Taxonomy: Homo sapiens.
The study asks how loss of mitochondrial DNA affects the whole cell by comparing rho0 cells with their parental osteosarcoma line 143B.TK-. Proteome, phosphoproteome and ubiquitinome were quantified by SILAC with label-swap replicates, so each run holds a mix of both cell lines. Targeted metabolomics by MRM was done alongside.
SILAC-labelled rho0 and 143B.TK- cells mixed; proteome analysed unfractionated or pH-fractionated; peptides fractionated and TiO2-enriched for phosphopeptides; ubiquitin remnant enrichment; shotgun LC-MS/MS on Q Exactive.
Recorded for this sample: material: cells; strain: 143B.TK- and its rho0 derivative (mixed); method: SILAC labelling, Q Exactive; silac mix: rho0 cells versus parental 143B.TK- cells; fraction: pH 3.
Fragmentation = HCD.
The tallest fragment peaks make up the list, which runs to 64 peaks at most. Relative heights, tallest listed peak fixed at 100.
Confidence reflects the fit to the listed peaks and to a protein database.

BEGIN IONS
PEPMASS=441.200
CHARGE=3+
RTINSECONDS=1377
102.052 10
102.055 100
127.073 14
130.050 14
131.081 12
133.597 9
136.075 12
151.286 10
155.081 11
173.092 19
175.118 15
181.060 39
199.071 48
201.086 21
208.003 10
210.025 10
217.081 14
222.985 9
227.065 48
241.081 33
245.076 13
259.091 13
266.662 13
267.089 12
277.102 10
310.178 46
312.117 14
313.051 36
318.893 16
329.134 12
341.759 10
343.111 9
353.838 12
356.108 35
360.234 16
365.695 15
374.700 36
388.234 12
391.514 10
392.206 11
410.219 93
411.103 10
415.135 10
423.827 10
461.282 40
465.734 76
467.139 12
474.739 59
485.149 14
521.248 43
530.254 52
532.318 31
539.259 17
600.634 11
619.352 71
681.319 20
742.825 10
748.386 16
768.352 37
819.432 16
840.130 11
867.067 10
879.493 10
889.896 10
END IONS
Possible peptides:
1. EDEEAESATGKR - 99%
Monoisotopic mass: 1320.5794 Da; Backbone bonds with an ion: 9 of 11; Protein: Prothymosin alpha (PTMA, P06454); Measured neutral mass: 1320.578 Da
Labelled peaks: a1 = 102.06, int(AT-H2O) = 155.08, int(AT) = 173.09, y1 = 175.12, int(EA) = 201.09, a2 = 217.08, b2-H2O = 227.07, int(EE-H2O) = 241.08, b2 = 245.08, int(EE) = 259.09, y5²⁺ = 266.66, y6²⁺ = 310.18, b3-H2O = 356.11, y3 = 360.23, y7-H2O²⁺ = 365.70, y7²⁺ = 374.70, y8²⁺ = 410.22, y4 = 461.28, y9-H2O²⁺ = 465.73, y9²⁺ = 474.74, b4-H2O = 485.15, y10-H2O²⁺ = 530.25, y5 = 532.32, y10²⁺ = 539.26, y6 = 619.35, y7 = 748.39, y8 = 819.43